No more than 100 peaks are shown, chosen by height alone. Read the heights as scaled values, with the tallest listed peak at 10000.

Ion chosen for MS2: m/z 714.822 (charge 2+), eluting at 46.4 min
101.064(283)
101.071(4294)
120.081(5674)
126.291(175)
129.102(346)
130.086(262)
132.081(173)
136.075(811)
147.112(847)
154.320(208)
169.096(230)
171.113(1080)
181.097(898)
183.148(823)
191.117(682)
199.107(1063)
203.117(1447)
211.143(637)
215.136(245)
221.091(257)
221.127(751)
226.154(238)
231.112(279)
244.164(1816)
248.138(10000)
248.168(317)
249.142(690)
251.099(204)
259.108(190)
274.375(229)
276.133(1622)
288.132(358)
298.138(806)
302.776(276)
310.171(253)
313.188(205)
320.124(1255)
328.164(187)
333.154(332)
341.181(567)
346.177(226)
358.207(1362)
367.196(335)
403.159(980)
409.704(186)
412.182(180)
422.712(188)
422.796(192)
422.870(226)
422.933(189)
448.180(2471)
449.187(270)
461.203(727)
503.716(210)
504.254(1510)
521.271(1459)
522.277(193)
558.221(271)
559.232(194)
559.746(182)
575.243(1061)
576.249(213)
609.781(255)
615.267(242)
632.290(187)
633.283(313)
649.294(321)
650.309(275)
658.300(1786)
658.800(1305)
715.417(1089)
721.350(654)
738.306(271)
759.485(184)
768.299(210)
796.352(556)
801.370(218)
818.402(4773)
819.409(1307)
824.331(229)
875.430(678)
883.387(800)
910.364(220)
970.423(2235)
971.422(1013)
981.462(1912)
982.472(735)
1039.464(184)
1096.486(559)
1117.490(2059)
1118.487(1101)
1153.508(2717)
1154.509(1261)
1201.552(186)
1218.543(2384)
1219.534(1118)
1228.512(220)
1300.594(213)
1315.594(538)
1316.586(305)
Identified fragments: y1 147.112; y2 244.164; y3 358.207; y4 521.271; y5 650.309; y6 721.350; y7 818.402; y7^2 409.704; y8 981.462; y9 1096.486; y10 1153.508; y11 1300.594; b2 276.133; b3 333.154; b4 448.180; y1-18 129.102; y1-17 130.086; y2-18 226.154; y3-17 341.181; y5-17 633.283; y7-17 801.370; a1 101.071; a2 248.138; int PA 169.096; int PAE 298.138; int FGD 320.124; int YPAE 461.203; int PAEYN 575.243; immonium F 120.081; immonium Y 136.075; a2 M+1 249.142; b4 M+1 449.187; y4 M+1 522.277; int PAEYN M+1 576.249; y7 M+1 819.409; y8 M+1 982.472; y10 M+1 1154.509
Peptide matches:
1. [Carbamidomethyl]-AFGDYPAEYNPK (prob. 90%)
Formula: C66H89N15O21
Calculated monoisotopic mass: 1427.6357 Da
Share of listed intensity explained: 60%
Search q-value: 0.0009
Precursor neutral mass: 1427.629 Da

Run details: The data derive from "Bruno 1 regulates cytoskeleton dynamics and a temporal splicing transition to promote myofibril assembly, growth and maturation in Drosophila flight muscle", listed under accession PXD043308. The sample was obtained from Drosophila melanogaster. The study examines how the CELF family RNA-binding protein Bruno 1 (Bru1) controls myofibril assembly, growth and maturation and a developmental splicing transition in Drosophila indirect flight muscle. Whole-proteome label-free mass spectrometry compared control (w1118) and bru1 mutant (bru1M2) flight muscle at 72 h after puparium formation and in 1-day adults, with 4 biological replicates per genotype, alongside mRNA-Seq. Experimental condition: material: flight muscle. Digested with trypsin. Instrument: Q Exactive HF; fragmentation: HCD.